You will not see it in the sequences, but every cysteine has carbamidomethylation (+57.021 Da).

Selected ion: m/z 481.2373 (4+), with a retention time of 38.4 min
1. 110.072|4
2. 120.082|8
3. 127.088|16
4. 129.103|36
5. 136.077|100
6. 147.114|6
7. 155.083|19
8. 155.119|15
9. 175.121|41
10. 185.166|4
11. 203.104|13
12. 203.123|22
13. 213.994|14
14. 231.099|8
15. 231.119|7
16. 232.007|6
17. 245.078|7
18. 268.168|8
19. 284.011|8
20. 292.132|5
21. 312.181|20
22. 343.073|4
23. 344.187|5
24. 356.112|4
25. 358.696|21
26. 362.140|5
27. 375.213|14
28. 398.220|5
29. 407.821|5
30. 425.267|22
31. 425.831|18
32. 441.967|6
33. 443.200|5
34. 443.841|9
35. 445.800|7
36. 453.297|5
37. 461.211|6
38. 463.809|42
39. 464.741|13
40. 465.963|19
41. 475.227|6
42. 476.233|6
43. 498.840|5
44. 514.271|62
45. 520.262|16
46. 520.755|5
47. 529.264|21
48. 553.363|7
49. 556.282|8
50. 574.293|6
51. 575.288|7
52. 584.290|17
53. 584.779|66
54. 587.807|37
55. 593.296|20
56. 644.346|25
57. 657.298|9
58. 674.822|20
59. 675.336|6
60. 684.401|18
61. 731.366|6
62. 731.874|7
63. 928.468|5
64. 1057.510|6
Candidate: VMTELYQEN[+0.9840]EMKLHR
P(correct): 99%
Modifications: deamidation on N9; Chemical formula: C82H132N22O27S2; Bonds covered: 11 of 14; Source protein: Melanoma inhibitory activity protein 2 (MIA2, Q96PC5); Organism: Homo sapiens; Precursor neutral mass: 1920.920 Da; Order not shown by the fragments: V1-M2, T3-E4, N9-E10
Peaks accounted for: y1 +R 175.121; y2 +H 312.181; y3 +L 425.267; y4 +K 553.363; y5 +M 684.401; y7 +N[+0.9840]E 928.468; y7²⁺ 464.741; y8 +E 1057.510; y8²⁺ 529.264; y9²⁺ +Q 593.296; y10²⁺ +Y 674.822; y11²⁺ +L 731.366; b2 +VM 231.119; b4 +TE 461.211; b5 +L 574.293; y6-H2O²⁺ 398.220; y8-H2O²⁺ 520.262; y8-NH3²⁺ 520.755; y9-H2O²⁺ 584.290; y9-NH3²⁺ 584.779; b4-H2O 443.200; b5-H2O 556.282; a2 203.123; int(TE-CO) 203.104; int(TE) 231.099; int(EN[+0.9840]) 245.078; int(YQ) 292.132; int(TEL) 344.187; int(MTE) 362.140; int(MTEL) 475.227; immonium H 110.072; immonium Y 136.077; y11²⁺ 13C 731.874

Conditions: Material from Homo sapiens was analysed. Enzyme used for proteolysis: trypsin. Method used for fragmentation: HCD.